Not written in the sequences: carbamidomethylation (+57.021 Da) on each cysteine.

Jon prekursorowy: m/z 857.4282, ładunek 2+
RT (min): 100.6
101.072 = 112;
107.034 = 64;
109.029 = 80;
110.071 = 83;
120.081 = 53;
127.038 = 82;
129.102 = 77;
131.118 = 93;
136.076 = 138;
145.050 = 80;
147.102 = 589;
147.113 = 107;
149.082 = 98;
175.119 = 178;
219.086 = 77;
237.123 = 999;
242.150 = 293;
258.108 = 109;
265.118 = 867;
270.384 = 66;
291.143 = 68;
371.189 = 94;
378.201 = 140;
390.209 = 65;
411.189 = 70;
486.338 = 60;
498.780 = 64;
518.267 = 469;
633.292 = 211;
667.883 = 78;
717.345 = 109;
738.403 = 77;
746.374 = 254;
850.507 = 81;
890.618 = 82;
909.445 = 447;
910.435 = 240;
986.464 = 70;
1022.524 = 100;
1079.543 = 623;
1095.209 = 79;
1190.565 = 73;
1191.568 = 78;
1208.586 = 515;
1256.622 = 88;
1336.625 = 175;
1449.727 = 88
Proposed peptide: TYLQEGLYLDQNTR 99%
Modifications: none
Molecular formula: C75H116N20O26
Calculated monoisotopic mass: 1712.8370 Da
Cleavages seen: 11 of 13
Neutral mass: 1712.842 Da
Stretches of unproven order: T1-Y2, N12-T13
Explained peaks: 175.119 -> y1+ | 390.209 -> y3+ | 518.267 -> y4+ | 633.292 -> y5+ | 746.374 -> y6+ | 909.445 -> y7+ | 1022.524 -> y8+ | 1079.543 -> y9+ | 1208.586 -> y10+ | 1449.727 -> y12+ | 265.118 -> b2+ | 378.201 -> b3+ | 1190.565 -> y10-H2O+ | 1191.568 -> y10-NH3+ | 237.123 -> a2+ | 242.150 -> int(LQ) | 258.108 -> int(QE) | 371.189 -> int(LQE) | 101.072 -> imm Q | 136.076 -> imm Y

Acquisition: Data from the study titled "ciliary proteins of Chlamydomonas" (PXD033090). This sample is of Chlamydomonas reinhardtii origin. Recorded for this sample: strain: 21gr (CC-1690, mt+); genotype: wild type; material: cilia. Enzyme: trypsin. Recorded with HCD fragmentation (instrument: Q Exactive HF).